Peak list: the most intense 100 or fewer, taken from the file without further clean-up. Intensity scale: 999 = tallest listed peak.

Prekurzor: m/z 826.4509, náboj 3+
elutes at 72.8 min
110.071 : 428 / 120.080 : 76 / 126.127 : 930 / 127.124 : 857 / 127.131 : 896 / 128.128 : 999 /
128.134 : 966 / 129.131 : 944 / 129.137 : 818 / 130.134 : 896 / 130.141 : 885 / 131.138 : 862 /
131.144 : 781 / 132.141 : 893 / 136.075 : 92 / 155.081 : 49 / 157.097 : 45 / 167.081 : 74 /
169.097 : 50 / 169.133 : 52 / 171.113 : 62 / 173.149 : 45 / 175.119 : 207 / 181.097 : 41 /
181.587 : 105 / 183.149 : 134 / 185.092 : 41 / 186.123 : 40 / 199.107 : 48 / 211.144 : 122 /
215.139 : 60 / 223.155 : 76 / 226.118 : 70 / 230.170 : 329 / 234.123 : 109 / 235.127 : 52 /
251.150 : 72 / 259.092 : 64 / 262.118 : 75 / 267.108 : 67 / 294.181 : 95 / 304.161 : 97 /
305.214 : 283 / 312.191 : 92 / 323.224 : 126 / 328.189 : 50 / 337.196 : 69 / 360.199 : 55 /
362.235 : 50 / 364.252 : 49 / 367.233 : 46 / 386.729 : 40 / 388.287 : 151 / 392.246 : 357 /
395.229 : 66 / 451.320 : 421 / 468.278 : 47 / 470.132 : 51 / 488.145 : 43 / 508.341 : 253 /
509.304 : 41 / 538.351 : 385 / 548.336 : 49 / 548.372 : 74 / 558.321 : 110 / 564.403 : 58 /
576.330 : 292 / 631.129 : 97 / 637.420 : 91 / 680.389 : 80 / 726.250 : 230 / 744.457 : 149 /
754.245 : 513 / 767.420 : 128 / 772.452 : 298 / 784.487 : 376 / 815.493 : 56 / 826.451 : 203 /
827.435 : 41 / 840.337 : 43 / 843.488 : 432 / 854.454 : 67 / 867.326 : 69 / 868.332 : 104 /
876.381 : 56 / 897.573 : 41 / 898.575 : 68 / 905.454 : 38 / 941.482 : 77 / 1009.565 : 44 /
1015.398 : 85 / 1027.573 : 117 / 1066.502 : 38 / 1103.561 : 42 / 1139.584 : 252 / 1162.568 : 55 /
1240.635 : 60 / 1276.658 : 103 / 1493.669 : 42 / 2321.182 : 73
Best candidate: (tmtpro)-SPSPVAPSPLTPTSSSGDGK(tmtpro) (confident)
Mods: a TMTpro tag on the N-terminus and a TMTpro tag on K20; Theoretical neutral mass: 2476.3306 Da; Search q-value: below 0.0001; Source protein: RAB6-interacting golgin (Gorab, Q8BRM2); Precursor neutral mass: 2476.331 Da; Order taken from the database: P2-S3, P4-V5, P7-S8, P9-L10, P12-T13
Peak identities: y1 +K(tmtpro) at 451.320, y2 +G at 508.341, y3 2+ +D at 312.191, y4 +G at 680.389, y5 +S at 767.420, y6 +S at 854.454, y7 +S at 941.482, y9 +PT at 1139.584, y10 +T at 1240.635, b1 +(tmtpro)-S at 392.246, b3 +PS at 576.330, b5 +PV at 772.452, b6 +A at 843.488, b8 +PS at 1027.573, b3-H2O at 558.321, b8-H2O at 1009.565, a1 at 364.252, a3 at 548.336, a5 at 744.457, a6 at 815.493, p 3+ at 826.451, int PSPL at 395.229, tag ion at 305.214, tag reporter at 126.127, tag reporter at 127.124, tag reporter at 127.131, tag reporter at 128.128, tag reporter at 128.134, tag reporter at 129.131, tag reporter at 129.137, tag reporter at 130.134, tag reporter at 130.141, tag reporter at 131.138, tag reporter at 131.144, tag reporter at 132.141

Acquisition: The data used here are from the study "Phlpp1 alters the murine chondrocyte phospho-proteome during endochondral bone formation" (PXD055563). Sample origin: Mus musculus. Sample conditions: material: chondrocytes; extract: total protein (unenriched); fraction: 05. Protease: trypsin. The peptides were measured on Orbitrap Fusion Lumos.